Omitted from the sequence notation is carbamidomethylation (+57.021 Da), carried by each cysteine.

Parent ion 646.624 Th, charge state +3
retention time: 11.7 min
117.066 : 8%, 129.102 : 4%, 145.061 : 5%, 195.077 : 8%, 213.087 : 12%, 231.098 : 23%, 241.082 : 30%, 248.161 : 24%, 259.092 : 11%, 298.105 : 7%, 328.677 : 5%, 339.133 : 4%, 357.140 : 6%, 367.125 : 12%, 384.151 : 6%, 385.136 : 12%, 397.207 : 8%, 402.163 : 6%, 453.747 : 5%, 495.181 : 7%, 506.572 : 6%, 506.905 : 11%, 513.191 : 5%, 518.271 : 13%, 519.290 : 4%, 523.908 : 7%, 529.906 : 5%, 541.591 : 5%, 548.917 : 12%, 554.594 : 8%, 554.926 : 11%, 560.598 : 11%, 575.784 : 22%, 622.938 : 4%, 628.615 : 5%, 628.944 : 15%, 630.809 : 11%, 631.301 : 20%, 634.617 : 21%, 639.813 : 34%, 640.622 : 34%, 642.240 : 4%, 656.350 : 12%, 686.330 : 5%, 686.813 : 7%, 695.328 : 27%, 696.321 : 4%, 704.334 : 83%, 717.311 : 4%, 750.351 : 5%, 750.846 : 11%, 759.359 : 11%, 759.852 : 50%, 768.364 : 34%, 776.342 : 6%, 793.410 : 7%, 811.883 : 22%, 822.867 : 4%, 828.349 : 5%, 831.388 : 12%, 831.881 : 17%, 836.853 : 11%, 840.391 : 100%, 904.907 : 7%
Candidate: EEGSQEQDELHHRDTK (firm)
Modified residues: none
Elemental formula: C77H120N26O33
Monoisotopic mass: 1936.8511 Da
Matched intensity: 77%
Bond coverage: 13 of 15
Marked peaks:
117.066 : 8% <int GS-CO>, 129.102 : 4% <y1-H2O>, 145.061 : 5% <int GS>, 195.077 : 8% <?>, 213.087 : 12% <?>, 231.098 : 23% <a2>, 241.082 : 30% <b2-H2O>, 248.161 : 24% <y2>, 259.092 : 11% <b2>, 298.105 : 7% <b3-H2O>, 328.677 : 5% <y5^2+>, 339.133 : 4% <?>, 357.140 : 6% <?>, 367.125 : 12% <?>, 384.151 : 6% <?>, 385.136 : 12% <b4-H2O>, 397.207 : 8% <y6^2+>, 402.163 : 6% <int EGSQ>, 453.747 : 5% <y7^2+>, 495.181 : 7% <?>, 506.572 : 6% <?>, 506.905 : 11% <?>, 513.191 : 5% <b5-H2O>, 518.271 : 13% <y8^2+>, 519.290 : 4% <y4>, 523.908 : 7% <?>, 529.906 : 5% <?>, 541.591 : 5% <y13^3+>, 548.917 : 12% <?>, 554.594 : 8% <?>, 554.926 : 11% <?>, 560.598 : 11% <y14^3+>, 575.784 : 22% <y9^2+>, 622.938 : 4% <?>, 628.615 : 5% <?>, 628.944 : 15% <?>, 630.809 : 11% <y10-H2O^2+>, 631.301 : 20% <y10-NH3^2+>, 634.617 : 21% <?>, 639.813 : 34% <y10^2+>, 640.622 : 34% <prec-H2O^3+>, 642.240 : 4% <b6-H2O>, 656.350 : 12% <y5>, 686.330 : 5% <?>, 686.813 : 7% <?>, 695.328 : 27% <y11-H2O^2+>, 696.321 : 4% <?>, 704.334 : 83% <y11^2+>, 717.311 : 4% <?>, 750.351 : 5% <?>, 750.846 : 11% <?>, 759.359 : 11% <y12-H2O^2+>, 759.852 : 50% <y12-NH3^2+>, 768.364 : 34% <y12^2+>, 776.342 : 6% <?>, 793.410 : 7% <y6>, 811.883 : 22% <y13^2+>, 822.867 : 4% <?>, 828.349 : 5% <?>, 831.388 : 12% <y14-H2O^2+>, 831.881 : 17% <y14-NH3^2+>, 836.853 : 11% <b14-H2O^2+>, 840.391 : 100% <y14^2+>, 904.907 : 7% <y15^2+>

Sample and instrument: Recorded for this sample: run type: standard. Fragmentation mode: HCD. These are synthetic peptides, not a digest.